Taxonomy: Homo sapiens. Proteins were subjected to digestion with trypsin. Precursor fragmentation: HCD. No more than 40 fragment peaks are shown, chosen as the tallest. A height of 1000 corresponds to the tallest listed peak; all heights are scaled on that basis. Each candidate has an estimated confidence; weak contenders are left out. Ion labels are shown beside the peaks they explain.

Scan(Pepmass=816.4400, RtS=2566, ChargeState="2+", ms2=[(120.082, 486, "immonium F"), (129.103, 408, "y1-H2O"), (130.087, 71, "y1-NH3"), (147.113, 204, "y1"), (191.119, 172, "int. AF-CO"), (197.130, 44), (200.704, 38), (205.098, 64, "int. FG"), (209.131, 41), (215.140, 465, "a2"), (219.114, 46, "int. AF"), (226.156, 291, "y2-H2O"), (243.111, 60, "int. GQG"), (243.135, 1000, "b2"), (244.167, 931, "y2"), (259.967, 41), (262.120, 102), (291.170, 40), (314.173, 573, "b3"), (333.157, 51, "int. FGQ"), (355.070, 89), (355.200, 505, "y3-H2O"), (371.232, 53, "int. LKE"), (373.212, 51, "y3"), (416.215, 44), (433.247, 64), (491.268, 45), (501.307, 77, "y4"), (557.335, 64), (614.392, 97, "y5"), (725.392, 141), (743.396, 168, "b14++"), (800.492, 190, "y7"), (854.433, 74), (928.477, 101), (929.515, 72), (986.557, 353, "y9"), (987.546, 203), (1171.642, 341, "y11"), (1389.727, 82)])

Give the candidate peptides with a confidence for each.
#1 LEAFGQGESVLKEPK | almost certain, 99%